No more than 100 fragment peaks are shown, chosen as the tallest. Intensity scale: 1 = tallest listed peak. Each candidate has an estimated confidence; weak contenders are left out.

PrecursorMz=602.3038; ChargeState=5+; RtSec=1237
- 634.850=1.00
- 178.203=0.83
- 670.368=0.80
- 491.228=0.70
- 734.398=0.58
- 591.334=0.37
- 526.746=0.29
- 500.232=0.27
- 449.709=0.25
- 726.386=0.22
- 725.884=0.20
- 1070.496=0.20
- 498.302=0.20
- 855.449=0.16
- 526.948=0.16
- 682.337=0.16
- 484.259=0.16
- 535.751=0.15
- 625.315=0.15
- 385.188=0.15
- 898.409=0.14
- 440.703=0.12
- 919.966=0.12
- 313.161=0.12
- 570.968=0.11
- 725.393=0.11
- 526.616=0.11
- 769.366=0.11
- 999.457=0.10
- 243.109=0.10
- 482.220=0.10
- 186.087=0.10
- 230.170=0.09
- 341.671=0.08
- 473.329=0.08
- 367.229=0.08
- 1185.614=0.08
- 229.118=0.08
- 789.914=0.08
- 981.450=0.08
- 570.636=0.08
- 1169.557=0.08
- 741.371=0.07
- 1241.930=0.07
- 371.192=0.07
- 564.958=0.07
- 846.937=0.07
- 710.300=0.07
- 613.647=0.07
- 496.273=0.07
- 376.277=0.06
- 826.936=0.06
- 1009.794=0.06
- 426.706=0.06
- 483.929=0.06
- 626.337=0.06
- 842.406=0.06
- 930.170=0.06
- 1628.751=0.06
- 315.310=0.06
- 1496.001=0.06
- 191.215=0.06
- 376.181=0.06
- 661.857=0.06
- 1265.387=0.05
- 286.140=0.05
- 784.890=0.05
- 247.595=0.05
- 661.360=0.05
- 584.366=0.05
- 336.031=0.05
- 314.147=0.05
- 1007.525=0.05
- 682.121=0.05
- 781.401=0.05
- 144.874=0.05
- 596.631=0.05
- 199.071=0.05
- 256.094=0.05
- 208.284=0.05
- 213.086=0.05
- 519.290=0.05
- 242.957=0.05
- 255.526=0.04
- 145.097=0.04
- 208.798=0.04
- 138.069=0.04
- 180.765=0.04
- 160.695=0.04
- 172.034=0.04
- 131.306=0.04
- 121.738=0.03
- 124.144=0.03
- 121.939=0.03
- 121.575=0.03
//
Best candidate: [TMT6plex]-HEEGSETAVEGGQQASGEHQTRPK[TMT6plex]
Certainty: confident
Formula: C118[13C]8H201N37[15N]2O46; Share of listed intensity explained: 71%; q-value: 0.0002; Source protein: Rho GTPase-activating protein 6 (Arhgap6, O54834); Position in protein: 914-937; Measured neutral mass: 3006.483 Da; Residues the ladder does not order: G12-Q13, G17-E18, H19-R22
Peak assignments: y9 2+ (634.850), y10 2+ (670.368), b7-H2O 2+ (491.228), y11 2+ (734.398), y8 2+ (591.334), b8-H2O 2+ (526.746), b7 2+ (500.232), b6 2+ (449.709), y11-NH3 2+ isotope (726.386), y11-NH3 2+ (725.884), b8 (1070.496), y6 2+ (498.302), y14 2+ (855.449), b4 (682.337), b8 2+ (535.751), b3 (625.315), b5 2+ (385.188), b6 (898.409), b6-H2O 2+ (440.703), y15 2+ (919.966), b3 2+ (313.161), y14 3+ isotope (570.968), y11-H2O 2+ (725.393), b5 (769.366), b7 (999.457), int GGQ (243.109), int GQ (186.087), intact tag (230.170), b4 2+ (341.671), y2 (473.329), b1 (367.229), int VE (229.118), y12-NH3 2+ (789.914), b7-H2O (981.450), y14 3+ (570.636), b9 (1169.557), a5 (741.371), y14-NH3 2+ (846.937), y15 3+ (613.647), b2 (496.273), y1 (376.277), y13 2+ (826.936), y9-NH3 2+ (626.337), b5-H2O 2+ (376.181), y10-NH3 2+ (661.857), int VEG (286.140), y10-H2O 2+ (661.360), int GQQ (314.147)

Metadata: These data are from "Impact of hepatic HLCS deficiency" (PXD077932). This sample is of Mus musculus origin. Proteolysis was carried out with trypsin. Run on Orbitrap Fusion Lumos, fragmented with HCD.